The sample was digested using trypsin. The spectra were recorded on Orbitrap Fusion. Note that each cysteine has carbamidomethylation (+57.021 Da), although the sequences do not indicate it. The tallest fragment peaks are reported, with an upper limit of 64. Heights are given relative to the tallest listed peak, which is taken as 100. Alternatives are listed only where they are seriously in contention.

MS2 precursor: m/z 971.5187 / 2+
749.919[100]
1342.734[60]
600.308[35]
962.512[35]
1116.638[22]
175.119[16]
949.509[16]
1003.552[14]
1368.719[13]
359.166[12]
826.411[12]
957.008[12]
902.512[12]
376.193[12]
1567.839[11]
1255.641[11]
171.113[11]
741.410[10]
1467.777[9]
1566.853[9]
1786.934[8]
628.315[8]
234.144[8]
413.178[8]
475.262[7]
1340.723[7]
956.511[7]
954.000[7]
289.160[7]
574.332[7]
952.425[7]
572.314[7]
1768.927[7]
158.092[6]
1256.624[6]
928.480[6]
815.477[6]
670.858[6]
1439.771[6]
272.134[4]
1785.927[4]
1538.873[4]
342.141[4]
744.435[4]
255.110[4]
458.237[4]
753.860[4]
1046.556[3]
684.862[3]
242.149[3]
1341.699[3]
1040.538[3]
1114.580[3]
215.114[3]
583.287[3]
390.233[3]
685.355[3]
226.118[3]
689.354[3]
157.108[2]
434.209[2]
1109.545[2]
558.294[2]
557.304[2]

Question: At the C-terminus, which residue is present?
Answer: Arginine (R)

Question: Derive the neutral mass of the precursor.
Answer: A neutral mass of 1941.023 Da follows from (m/z − 1.00728) × 2.

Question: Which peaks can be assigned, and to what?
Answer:
- y1, 175.119
- y3, 289.160
- y4, 376.193
- y5, 475.262
- y6, 574.332
- y8, 744.435
- y9, 815.477
- y10, 902.512
- y11, 1003.552
- y12, 1116.638
- y14, 1342.734
- y15^2, 749.919
- b2, 171.113
- b3, 242.149
- b6, 600.308
- b8, 826.411
- b10, 1040.538
- b13, 1255.641
- b13^2, 628.315
- b14, 1368.719
- b14^2, 684.862
- b15, 1467.777
- b16, 1566.853
- y1-H2O, 157.108
- y1-NH3, 158.092
- y2-NH3, 215.114
- y3-NH3, 272.134
- y4-NH3, 359.166
- y5-NH3, 458.237
- y6-NH3, 557.304
- y15-NH3^2, 741.410
- b6-NH3, 583.287
- b11-H2O, 1109.545
- a6, 572.314
- a14, 1340.723
- prec-H2O^2, 962.512

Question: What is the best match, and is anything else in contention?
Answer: {"VAASDRPELTSAGIVVSGGR": "99%"}